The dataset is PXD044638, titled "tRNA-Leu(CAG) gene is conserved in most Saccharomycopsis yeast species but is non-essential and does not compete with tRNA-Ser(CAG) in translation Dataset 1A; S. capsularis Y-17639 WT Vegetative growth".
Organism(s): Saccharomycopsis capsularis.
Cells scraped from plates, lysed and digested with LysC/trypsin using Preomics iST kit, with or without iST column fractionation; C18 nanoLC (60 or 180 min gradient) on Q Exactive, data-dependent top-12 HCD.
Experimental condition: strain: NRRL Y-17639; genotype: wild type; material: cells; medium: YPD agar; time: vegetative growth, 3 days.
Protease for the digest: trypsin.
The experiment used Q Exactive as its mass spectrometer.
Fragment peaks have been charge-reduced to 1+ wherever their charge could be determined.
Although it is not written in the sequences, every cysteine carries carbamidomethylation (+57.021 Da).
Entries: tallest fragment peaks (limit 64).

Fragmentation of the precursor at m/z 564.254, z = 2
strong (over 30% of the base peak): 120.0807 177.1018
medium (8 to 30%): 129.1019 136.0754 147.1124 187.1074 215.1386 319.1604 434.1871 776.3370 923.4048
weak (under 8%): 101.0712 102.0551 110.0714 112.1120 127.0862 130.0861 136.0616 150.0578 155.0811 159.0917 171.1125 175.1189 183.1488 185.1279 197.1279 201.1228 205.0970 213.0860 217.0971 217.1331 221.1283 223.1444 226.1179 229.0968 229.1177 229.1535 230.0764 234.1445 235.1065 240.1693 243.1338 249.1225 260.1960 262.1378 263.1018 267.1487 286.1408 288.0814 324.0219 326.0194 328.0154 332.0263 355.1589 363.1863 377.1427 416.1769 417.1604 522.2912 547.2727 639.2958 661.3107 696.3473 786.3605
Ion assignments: 147.1124 is y1 | 262.1378 is y2 | 319.1604 is y3 | 434.1871 is y4 | 547.2727 is y5 | 661.3107 is y6 | 776.3370 is y7 | 923.4048 is y8 | 205.0970 is b2 | 129.1019 is y1-H2O | 130.0861 is y1-NH3 | 416.1769 is y4-H2O | 417.1604 is y4-NH3 | 177.1018 is a2 | 201.1228 is internal-LN(+0.98)-CO | 229.1177 is internal-LN(+0.98) | 230.0764 is internal-DN | 235.1065 is internal-FD-CO | 263.1018 is internal-FD | 286.1408 is internal-LN(+0.98)G | 288.0814 is internal-N(+0.98)GD | 377.1427 is internal-FDN | 120.0807 is Imm-F
Best match: GFFDNLN(+0.98)GDK (confidence 0.99)
Cleavages seen: 8 of 9
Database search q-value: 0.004
Protein: V-type proton ATPase subunit (DASC09_005840, A0AAV5QF16)
Protein positions: 274-283
Neutral mass: 1126.493 Da